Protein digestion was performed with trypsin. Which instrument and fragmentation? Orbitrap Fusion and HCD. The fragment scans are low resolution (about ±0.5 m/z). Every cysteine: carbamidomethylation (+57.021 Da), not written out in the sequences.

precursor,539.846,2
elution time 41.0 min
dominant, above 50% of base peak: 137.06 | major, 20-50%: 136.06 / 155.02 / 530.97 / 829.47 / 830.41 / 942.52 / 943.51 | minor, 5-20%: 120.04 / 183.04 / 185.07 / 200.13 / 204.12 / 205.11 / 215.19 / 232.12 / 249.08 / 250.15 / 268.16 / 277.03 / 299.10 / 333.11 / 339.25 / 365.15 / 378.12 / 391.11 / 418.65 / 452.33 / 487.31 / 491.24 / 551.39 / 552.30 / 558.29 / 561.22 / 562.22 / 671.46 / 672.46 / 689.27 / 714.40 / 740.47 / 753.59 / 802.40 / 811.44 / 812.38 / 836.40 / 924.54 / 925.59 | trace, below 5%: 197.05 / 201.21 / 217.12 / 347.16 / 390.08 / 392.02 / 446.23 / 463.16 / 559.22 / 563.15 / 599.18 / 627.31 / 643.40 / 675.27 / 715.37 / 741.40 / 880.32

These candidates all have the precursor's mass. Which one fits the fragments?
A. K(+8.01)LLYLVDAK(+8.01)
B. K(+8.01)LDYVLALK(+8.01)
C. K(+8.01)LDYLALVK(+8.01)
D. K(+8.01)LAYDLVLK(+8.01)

K(+8.01)LDYVLALK(+8.01) (B). b and y ions matched: 7 for A, 15 for B, 9 for C and 9 for D.

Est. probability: 99%
Assignments: 137.06 y1-H2O, 530.97 precursor-H2O++, 829.47 y7, 942.52 y8, 136.06 Y immonium, 155.02 y1, 811.44 b7, 250.15 b2, 339.25 y3, 268.16 y2, 232.12 b2-H2O, 714.40 y6, 452.33 y4, 365.15 b3, 925.59 y8-NH3, 551.39 y5, 740.47 b6, 627.31 b5, 715.37 y6 13C, 347.16 b3-H2O